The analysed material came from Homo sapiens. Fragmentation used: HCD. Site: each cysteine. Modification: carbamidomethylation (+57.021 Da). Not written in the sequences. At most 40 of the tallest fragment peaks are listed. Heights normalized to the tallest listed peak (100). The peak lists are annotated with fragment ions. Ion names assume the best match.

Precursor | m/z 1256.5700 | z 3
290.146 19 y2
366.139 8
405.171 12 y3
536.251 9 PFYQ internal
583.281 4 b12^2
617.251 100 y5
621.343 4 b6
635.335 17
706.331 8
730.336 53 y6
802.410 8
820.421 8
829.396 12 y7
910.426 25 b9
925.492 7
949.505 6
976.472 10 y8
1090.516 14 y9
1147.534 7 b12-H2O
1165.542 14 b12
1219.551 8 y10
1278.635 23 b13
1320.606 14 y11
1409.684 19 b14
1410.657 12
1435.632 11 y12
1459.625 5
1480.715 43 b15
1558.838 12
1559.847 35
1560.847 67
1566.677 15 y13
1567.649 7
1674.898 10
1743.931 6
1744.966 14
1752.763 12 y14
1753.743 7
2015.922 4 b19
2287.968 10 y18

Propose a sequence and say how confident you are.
{"ALGLEHSSDPSAIMAPFYQWMDTENFVLPDDDR": 0.99}

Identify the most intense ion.
It is y5 at m/z 617.251: the last 5 residues (PDDDR), charge 1+.